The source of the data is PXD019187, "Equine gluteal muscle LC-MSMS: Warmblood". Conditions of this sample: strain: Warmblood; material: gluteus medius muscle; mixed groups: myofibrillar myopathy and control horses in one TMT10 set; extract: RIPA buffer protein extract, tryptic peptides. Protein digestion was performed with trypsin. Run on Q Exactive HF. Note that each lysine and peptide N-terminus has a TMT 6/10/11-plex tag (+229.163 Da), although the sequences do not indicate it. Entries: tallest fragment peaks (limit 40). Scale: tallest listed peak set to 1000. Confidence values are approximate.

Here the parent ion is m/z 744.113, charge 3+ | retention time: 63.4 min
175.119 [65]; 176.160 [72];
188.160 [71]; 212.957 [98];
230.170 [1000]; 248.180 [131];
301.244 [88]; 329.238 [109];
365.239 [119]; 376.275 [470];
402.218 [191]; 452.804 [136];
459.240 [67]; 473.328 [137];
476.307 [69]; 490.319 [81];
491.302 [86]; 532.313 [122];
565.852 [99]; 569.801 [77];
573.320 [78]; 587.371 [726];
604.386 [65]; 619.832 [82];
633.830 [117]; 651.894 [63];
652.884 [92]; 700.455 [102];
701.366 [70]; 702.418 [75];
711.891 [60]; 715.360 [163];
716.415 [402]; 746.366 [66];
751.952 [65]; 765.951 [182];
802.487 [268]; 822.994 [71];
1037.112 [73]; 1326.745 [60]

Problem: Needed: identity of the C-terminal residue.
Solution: It is lysine (K).

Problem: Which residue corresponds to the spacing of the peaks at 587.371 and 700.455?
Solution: A residue mass of 113.084, that of leucine or isoleucine (L/I), matches the observed gap of 113.084.

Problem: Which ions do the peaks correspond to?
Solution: y(1) (376.275), y(2) (490.319), y(3) (587.371), y(4) (700.455), y(10) (1326.745), b(1) (329.238), b(2) (476.307), b(4)^2 (452.804), b(6)^2 (565.852), b(8)^2 (651.894), b(9)^2 (716.415), b(10)^2 (765.951), a(1) (301.244), cleaved tag (230.170)

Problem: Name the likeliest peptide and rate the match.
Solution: VFAKPEATEVIPNK (99%)

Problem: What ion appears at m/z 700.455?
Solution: Ion y(4) is the peak at m/z 700.455: the last 4 residues (IPNK), charge 1+.

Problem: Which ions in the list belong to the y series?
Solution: y1, y2, y3, y4 and y10.

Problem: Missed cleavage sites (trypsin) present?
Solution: None present.